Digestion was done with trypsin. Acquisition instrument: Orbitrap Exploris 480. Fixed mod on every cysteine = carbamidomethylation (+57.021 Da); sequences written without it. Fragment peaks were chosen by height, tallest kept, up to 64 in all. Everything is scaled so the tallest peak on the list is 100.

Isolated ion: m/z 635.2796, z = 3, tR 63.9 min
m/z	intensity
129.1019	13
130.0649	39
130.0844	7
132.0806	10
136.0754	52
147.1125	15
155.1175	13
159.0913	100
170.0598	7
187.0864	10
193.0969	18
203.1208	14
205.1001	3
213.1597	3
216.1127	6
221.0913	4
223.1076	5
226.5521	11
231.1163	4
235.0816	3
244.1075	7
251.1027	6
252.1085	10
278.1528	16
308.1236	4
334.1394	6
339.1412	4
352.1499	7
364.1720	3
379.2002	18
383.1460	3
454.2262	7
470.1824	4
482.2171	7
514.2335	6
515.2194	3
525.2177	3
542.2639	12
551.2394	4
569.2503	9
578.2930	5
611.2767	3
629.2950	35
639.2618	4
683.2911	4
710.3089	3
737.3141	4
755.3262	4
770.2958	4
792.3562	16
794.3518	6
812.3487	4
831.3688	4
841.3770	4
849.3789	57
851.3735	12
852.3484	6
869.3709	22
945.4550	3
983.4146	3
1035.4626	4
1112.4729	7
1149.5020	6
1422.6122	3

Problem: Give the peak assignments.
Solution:
| m/z | ion |
|---|---|
| 147.11 | y1 |
| 278.15 | y2 |
| 379.20 | y3 |
| 542.26 | y4 |
| 629.30 | y5 |
| 792.36 | y6 |
| 849.38 | y7 |
| 1035.46 | y8 |
| 1149.50 | y10 |
| 1422.61 | y12 |
| 231.12 | b2 |
| 482.22 | b4 |
| 569.25 | b5 |
| 755.33 | b6 |
| 812.35 | b7 |
| 869.37 | b8 |
| 1112.47 | b10 |
| 129.10 | y1-H2O |
| 130.08 | y1-NH3 |
| 831.37 | y7-H2O |
| 551.24 | b5-H2O |
| 737.31 | b6-H2O |
| 852.35 | b8-NH3 |
| 203.12 | a2 |
| 841.38 | a8 |
| 193.10 | internal GY-CO |
| 216.11 | internal WG-CO |
| 221.09 | internal GY |
| 223.11 | internal YS-CO |
| 244.11 | internal WG |
| 251.10 | internal YS |
| 252.11 | internal NH |
| 308.12 | internal GYS |
| 334.14 | internal SYT-H2O |
| 339.14 | internal NHS |
| 352.15 | internal SYT |
| 383.15 | internal MNH |
| 470.18 | internal MNHS |
| 525.22 | internal NHSW |
| 136.08 | immonium Y |
| 159.09 | immonium W |

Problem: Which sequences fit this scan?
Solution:
  VMNHSWGGWGYSYTMK - 99%